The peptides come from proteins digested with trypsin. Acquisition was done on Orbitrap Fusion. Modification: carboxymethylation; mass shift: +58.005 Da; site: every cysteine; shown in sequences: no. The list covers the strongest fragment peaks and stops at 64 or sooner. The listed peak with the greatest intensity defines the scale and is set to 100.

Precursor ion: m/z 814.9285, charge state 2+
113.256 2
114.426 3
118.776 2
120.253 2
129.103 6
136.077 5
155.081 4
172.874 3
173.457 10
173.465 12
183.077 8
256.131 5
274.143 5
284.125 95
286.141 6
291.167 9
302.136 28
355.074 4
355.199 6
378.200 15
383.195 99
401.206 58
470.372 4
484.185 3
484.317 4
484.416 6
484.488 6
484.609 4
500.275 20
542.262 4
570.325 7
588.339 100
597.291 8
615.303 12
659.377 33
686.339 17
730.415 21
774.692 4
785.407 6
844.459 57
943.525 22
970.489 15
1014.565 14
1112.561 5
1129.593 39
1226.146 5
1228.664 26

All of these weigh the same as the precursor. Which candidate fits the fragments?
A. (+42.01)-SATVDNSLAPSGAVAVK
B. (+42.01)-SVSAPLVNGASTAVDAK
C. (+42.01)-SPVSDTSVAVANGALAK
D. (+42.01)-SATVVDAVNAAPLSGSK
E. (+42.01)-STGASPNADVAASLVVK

D, peptide (+42.01)-SATVVDAVNAAPLSGSK.

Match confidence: 0.99
Peak identities: 129.103 (y1-H2O) | 183.077 (b2-H2O) | 274.143 (a3) | 284.125 (b3-H2O) | 286.141 (internal VDA) | 291.167 (y3) | 302.136 (b3) | 355.199 (internal PLSG) | 378.200 (y4) | 383.195 (b4-H2O) | 401.206 (b4) | 500.275 (b5) | 570.325 (y6-H2O) | 588.339 (y6) | 597.291 (b6-H2O) | 615.303 (b6) | 659.377 (y7) | 686.339 (b7) | 730.415 (y8) | 785.407 (b8) | 844.459 (y9) | 943.525 (y10) | 970.489 (b10) | 1014.565 (y11) | 1112.561 (y12-NH3) | 1129.593 (y12) | 1228.664 (y13)